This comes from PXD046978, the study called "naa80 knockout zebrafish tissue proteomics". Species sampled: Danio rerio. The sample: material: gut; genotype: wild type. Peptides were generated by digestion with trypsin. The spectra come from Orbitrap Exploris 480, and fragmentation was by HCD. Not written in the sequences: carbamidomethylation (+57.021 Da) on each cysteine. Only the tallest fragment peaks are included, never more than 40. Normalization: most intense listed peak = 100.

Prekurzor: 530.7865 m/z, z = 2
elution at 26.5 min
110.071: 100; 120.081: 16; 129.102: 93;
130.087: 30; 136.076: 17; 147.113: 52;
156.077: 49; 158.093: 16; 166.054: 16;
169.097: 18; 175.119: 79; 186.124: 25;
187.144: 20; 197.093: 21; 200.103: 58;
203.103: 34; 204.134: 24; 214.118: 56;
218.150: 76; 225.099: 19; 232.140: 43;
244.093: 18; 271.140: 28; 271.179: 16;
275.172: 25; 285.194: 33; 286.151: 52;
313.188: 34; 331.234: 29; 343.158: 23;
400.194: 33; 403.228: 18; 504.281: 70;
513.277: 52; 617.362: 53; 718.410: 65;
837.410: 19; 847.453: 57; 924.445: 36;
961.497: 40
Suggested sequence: VNETLTQAGK (very high, 99%)
Chemical formula: C44H77N13O17
Precursor error: +2.3 ppm
Explained intensity: 42%
Protein match: Plastin-2 (lcp1, Q6P698)
Organism: Danio rerio
Measured neutral mass: 1059.558 Da
Cleavage: one end was not made by the enzyme
Fragment annotation: 129.102 is y1-H2O, 130.087 is y1-NH3, 147.113 is y1, 186.124 is a2, 197.093 is b2-NH3, 204.134 is y2, 214.118 is b2, 275.172 is y3, 343.158 is b3, 403.228 is y4, 504.281 is y5, 617.362 is y6, 718.410 is y7, 847.453 is y8, 961.497 is y9